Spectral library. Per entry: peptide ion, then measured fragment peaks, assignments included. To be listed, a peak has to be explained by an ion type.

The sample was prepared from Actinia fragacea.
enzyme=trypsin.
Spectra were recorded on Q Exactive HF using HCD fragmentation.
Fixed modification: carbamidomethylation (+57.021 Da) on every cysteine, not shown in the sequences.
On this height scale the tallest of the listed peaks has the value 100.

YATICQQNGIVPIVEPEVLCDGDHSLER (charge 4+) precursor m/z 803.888
101.071 15 Q immonium
136.075 18 Y immonium
175.118 8 y1
183.148 68 int(PI-CO)
197.127 10 int(VP)
207.112 10 a2
211.143 65 int(PI)
227.102 17 int(EP)
229.117 10 int(VE)
235.106 15 b2
257.123 12 int(QQ)
310.211 38 int(IVP)
326.169 16 int(VEP)
336.153 10 b3
439.252 50 int(PIVE)
641.331 26 y5
650.796 9 y11^2
655.648 28 y17^3
763.844 100 y13^2
813.379 25 y7
819.356 18 y14-H2O^2
828.366 17 y14^2
865.386 11 b7
877.898 30 y15^2
928.406 12 y8
934.438 10 y16^2
982.967 67 y17^2
1018.430 15 b9-H2O
1032.501 9 y18^2
1036.446 33 b9
1088.440 24 y9
1131.513 13 b10-H2O
1149.533 15 b10
1201.518 32 y10
1300.579 11 y11
1526.682 69 y13
1655.708 12 y14
ID confidence: confident, 99%